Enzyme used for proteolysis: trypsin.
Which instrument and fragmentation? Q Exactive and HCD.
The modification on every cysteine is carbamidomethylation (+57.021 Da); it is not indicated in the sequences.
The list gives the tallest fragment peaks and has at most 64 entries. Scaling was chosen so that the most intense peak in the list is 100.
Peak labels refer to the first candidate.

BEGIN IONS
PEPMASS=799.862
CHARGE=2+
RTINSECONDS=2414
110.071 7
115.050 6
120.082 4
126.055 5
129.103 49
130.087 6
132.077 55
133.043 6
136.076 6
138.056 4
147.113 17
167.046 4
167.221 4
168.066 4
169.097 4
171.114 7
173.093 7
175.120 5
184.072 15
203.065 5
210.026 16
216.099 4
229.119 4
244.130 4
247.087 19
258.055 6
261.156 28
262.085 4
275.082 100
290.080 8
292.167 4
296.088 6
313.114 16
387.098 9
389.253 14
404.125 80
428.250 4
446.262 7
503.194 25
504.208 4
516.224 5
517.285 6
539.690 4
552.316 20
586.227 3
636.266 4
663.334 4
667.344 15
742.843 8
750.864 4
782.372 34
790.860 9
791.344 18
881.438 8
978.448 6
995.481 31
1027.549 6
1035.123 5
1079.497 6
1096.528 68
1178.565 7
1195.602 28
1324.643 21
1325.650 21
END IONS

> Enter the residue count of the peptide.
Residues: 13.

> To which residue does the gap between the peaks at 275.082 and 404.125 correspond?
For a gap of 129.043, the match is glutamate (E), with residue mass 129.043.

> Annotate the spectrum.
mz,ion
129.10,y1-H2O
130.09,y1-NH3
133.04,imm. C(cam)
136.08,imm. Y
147.11,y1
216.10,internal TN
229.12,internal EV
244.13,y2-NH3
247.09,a2
258.06,b2-NH3
261.16,y2
262.09,internal CE-CO
275.08,b2
290.08,internal CE
292.17,internal YK
387.10,b3-NH3
389.25,y3
404.13,b3
503.19,b4
552.32,y4
586.23,b5-H2O
667.34,y5
742.84,y12 2+
782.37,y6
790.86,parent-H2O 2+
791.34,parent-NH3 2+
881.44,y7
978.45,y8-NH3
995.48,y8
1079.50,y9-NH3
1096.53,y9
1178.57,y10-NH3
1195.60,y10
1324.64,y11
1325.65,y11 M+1

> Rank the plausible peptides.
  NCEVTNVDDYKNK, probability 99%

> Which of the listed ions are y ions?
y1, y2, y3, y4, y5, y6, y7, y8, y9, y10, y11 and y12.

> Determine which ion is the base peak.
The peak at m/z 275.082 is assigned to b2, which represents the first 2 residues (NC), charge 1+.

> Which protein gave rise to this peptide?
Acidic leucine-rich nuclear phosphoprotein 32 family member A (NEMVEDRAFT_v1g104042, A7S469), residues 117 to 129.

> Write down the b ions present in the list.
b2, b3 and b4.